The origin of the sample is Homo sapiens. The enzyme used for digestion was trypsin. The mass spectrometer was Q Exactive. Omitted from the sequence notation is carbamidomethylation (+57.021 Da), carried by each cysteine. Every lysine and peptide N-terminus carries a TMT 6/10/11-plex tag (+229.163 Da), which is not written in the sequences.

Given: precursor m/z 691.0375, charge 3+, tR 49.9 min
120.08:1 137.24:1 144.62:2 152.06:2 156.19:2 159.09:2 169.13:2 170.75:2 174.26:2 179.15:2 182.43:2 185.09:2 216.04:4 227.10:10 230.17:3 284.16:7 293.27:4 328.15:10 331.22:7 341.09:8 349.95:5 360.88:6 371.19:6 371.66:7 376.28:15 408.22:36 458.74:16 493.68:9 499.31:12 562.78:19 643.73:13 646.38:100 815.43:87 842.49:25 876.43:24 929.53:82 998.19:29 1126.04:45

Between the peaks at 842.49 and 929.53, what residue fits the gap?
The distance between the peaks is 87.04, which fits the residue mass of serine (S), 87.03.

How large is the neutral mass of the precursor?
In daltons, 2070.091, from (m/z − 1.00728) × 3.

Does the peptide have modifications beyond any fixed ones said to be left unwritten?
Yes, specifically phosphorylation on Y12.

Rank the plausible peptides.
* TPAFPVSPETPY[Phospho]VK 99%

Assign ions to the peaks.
[(120.08, "F immonium"), (185.09, "int(SP)"), (216.04, "Y(ph) immonium"), (227.10, "int(PE)"), (230.17, "tag ion"), (284.16, "int(PVS)"), (328.15, "int(PET)"), (331.22, "b1"), (341.09, "int(PY[Phospho])"), (376.28, "y1"), (408.22, "y4(2+)"), (458.74, "y5(2+)"), (499.31, "b3"), (562.78, "y7-18(2+)"), (646.38, "b4"), (815.43, "y4"), (842.49, "b6"), (929.53, "b7")]

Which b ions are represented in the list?
b1, b3, b4, b6 and b7.

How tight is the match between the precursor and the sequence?
Compared with the calculated m/z (691.0354), the error amounts to +3.0 ppm.

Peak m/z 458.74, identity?
The annotation at m/z 458.74 is y5(2+), which stands for the last 5 residues (TPYVK), charge 2+.

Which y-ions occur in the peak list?
y1, y4 and y5.